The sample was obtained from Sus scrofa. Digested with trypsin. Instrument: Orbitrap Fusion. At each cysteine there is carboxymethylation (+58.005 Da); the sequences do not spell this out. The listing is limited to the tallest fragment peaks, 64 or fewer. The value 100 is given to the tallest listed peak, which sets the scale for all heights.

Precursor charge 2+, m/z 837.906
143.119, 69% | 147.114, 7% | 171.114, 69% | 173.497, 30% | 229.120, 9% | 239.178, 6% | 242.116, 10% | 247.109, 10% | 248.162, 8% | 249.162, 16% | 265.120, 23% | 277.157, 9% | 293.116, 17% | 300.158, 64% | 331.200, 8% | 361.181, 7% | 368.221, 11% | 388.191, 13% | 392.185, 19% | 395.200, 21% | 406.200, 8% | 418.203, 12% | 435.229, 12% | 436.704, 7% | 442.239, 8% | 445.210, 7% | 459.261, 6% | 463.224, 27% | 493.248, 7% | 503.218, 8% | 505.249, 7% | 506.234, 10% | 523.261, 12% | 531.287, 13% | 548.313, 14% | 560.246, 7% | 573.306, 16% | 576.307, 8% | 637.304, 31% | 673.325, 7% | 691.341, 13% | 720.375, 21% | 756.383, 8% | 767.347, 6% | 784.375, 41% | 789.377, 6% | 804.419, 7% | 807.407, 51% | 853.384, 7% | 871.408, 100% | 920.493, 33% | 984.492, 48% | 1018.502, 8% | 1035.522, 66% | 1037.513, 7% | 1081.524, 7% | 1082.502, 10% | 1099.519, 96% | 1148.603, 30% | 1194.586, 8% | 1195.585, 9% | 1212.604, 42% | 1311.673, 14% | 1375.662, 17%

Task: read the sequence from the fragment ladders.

The precursor's neutral mass is 1673.797 Da, given m/z 837.906 and charge 2+.

y ladder from the C-terminus, baseline water + proton = 19.018:
y1 147.114: +128.096 = K
y2 248.162: +101.048 = T
y3 395.200: +147.038 = M(+15.99)
y4 523.261: +128.061 = Q
y5 637.304: +114.043 = N
y6 784.375: +147.071 = F
y7 871.408: +87.033 = S
y8 984.492: +113.084 = L/I
y9 1099.519: +115.027 = D
y10 1212.604: +113.085 = L/I
y11 1375.662: +163.058 = Y
Subtract the last y ion from the whole peptide (MH+): 299.14 = a gap of unknown composition

b ions, from the N-terminus, starting at a proton (1.007):
b2 171.114: +170.107 = a gap that may be A + V, or G + L/I (this step gives no order)
b3 300.158: +129.044 = E
b4 463.224: +163.066 = Y
b5 576.307: +113.083 = L/I
b6 691.341: +115.034 = D
b7 804.419: +113.078 = L/I

So far the sequence reads <170.107>EYLDLSFNQM[Oxidation]TK, with masses in place of the unread parts. L = Leu or Ile.

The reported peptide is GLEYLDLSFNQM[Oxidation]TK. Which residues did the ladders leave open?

GL accounts for the 170.107 gap (calc. 170.106).
Calculated mass 1673.797 Da; observed 1673.797 Da.

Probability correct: 0.99
Matched peaks: a2 = 143.119, y1 = 147.114, b2 = 171.114, int. LD = 229.120, y2 = 248.162, int. YL-CO = 249.162, int. EY-CO = 265.120, int. YL = 277.157, int. EY = 293.116, b3 = 300.158, y3-CH4SO = 331.200, int. LEY-H2O = 388.191, int. YLD = 392.185, y3 = 395.200, int. LEY = 406.200, a4 = 435.229, b4-H2O = 445.210, y4-CH4SO = 459.261, b4 = 463.224, y4-H2O = 505.249, y4-NH3 = 506.234, y4 = 523.261, a5 = 548.313, y5-CH4SO = 573.306, b5 = 576.307, y5 = 637.304, b6-H2O = 673.325, b6 = 691.341, y6-CH4SO = 720.375, y6-NH3 = 767.347, y6 = 784.375, b7 = 804.419, y7-CH4SO = 807.407, y7 = 871.408, y8-CH4SO = 920.493, y8 = 984.492, y9-CH4SO = 1035.522, y9-NH3 = 1082.502, y9 = 1099.519, y10-CH4SO = 1148.603, y10-H2O = 1194.586, y10-NH3 = 1195.585, y10 = 1212.604, y11-CH4SO = 1311.673, y11 = 1375.662